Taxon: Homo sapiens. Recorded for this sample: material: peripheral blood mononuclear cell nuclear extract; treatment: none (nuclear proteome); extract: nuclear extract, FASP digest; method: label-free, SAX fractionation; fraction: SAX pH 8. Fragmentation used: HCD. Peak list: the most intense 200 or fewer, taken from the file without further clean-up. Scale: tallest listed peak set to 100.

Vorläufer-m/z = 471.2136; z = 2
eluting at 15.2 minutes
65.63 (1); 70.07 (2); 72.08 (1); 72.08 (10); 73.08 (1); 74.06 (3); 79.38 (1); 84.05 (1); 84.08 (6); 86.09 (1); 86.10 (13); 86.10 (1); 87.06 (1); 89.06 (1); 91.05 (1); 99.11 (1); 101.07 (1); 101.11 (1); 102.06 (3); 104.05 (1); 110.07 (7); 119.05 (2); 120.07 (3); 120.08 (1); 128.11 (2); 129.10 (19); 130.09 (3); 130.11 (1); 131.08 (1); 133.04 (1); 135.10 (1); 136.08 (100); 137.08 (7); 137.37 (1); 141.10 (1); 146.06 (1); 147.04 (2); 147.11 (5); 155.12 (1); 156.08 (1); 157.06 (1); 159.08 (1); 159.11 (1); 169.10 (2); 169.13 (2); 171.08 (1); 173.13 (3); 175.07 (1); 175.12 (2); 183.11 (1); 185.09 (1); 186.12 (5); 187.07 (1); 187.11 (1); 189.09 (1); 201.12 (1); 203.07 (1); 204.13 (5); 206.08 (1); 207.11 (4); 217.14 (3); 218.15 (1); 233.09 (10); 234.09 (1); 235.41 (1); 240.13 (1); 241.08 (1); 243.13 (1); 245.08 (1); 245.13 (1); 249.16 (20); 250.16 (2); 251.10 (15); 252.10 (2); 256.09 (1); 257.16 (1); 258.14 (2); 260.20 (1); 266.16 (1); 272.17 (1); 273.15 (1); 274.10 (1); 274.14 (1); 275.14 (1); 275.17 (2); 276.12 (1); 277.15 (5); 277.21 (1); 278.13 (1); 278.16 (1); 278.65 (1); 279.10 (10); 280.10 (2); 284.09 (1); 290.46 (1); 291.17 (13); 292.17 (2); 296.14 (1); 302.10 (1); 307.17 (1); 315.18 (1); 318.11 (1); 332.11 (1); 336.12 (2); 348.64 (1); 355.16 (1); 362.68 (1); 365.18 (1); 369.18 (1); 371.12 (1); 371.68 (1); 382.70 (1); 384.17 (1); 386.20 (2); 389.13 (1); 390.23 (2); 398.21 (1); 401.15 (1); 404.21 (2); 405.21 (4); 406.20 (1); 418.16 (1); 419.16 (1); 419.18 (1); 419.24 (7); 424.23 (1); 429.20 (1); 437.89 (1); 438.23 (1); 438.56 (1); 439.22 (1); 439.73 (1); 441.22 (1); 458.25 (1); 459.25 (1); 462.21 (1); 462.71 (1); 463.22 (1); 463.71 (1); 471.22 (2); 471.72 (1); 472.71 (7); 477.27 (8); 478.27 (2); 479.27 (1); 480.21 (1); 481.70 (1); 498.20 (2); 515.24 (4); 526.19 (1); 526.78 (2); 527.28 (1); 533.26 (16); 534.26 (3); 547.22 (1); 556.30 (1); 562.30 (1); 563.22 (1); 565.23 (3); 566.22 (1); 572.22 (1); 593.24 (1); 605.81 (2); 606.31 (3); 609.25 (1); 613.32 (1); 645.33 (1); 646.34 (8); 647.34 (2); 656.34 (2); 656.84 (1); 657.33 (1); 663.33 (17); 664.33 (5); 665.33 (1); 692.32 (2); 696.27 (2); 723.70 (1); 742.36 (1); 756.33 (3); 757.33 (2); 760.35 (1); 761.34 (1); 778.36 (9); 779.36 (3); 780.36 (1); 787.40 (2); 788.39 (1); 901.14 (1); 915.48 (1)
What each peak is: immonium Y (136.08), y1-H2O (129.10), y7 (663.33), a2 (251.10), y3 (291.17), b2 (279.10), immonium V (72.08), y8 (778.36), y5 (477.27), immonium Y isotope (137.08), immonium K-NH3 (84.08), y7 isotope (664.33), y1 (147.11), y2-H2O (186.12), y2 (204.13), y8 isotope (779.36), y1-NH3 (130.09), y6 (606.31), immonium E (102.06), y4 (390.23), y5 isotope (478.27), a2 isotope (252.10), b3 (336.12), b2 isotope (280.10), y3 isotope (292.17), immonium E-H2O (84.05), int GES (274.10), y2-NH3 (187.11), y7 2nd isotope (665.33), int GE (187.07), y8-H2O (760.35), int DGE (302.10), y8 2nd isotope (780.36), parent-H2O^2+ (462.21), parent-H2O^2+ isotope (462.71), int GES-H2O (256.09), y1-H2O isotope (130.11), y5 2nd isotope (479.27), int GE-CO (159.08), y3-H2O (273.15), y8-H2O isotope (761.34), int DGE-H2O (284.09), parent-H2O^2+ 2nd isotope (463.22), y3-NH3 (274.14), immonium K (101.11), immonium V isotope (73.08), int DGES (389.13)
First choice: YDGESVSGK
How sure: almost certain
Competing matches: n/a
Mass error: -1.2 ppm
Intensity explained: 55%
Species: Homo sapiens